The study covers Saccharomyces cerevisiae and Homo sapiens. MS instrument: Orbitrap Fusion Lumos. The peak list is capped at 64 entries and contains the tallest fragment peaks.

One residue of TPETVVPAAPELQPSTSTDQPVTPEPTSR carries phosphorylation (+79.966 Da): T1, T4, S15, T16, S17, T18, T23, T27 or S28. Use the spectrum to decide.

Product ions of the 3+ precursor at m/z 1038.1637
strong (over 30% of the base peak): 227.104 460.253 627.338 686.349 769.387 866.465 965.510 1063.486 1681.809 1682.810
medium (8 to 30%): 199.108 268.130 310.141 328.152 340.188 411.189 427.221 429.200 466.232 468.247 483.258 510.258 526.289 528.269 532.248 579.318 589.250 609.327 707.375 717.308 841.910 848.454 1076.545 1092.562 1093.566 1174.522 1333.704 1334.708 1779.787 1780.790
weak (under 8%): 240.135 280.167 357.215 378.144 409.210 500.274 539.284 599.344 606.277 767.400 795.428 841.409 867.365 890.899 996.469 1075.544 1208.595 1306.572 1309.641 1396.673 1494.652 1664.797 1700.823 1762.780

The modification must be on T23, not on T27, to fit y4 at 460.253 and y6 at 686.349. The ion evidence from y9(2+) at 532.248, y7 at 867.365 and y9 at 1063.486 matches a modified T23 and not a modification on T18. y4 at 460.253 and y6 at 686.349 can be explained by T23 but not by S28. Site: T23. Peptide: TPETVVPAAPELQPSTSTDQPVT[+79.9663]PEPTSR.

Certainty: 99%
Fragment ions: b2 199.108, PE internal 227.104, PAA internal 240.135, b3-18 310.141, b3 328.152, PEL internal 340.188, PVT[+79.9663] internal 378.144, b4-18 411.189, PETV internal 427.221, b4 429.200, y4 460.253, PAAPE internal 466.232, PELQ internal 468.247, y9-98(2+) 483.258, a5 500.274, b5-18 510.258, PETVV internal 526.289, b5 528.269, y9(2+) 532.248, PAAPEL internal 579.318, PSTSTD internal 589.250, a6 599.344, b6-18 609.327, b6 627.338, y6 686.349, y7-98 769.387, b8 795.428, y16-98(2+) 841.409, y16-98(2+) iso1 841.910, b9-18 848.454, b9 866.465, y7 867.365, y9-98 965.510, y9 1063.486, b11 1092.562, y10-98 1093.566, y10-17 1174.522, y11-98 1208.595, y11 1306.572, y12-98 1309.641, b13 1333.704, b13 iso1 1334.708, y13-98 1396.673, y13 1494.652, y16-98 1681.809, y16-98 iso1 1682.810, y16 1779.787, y16 iso1 1780.790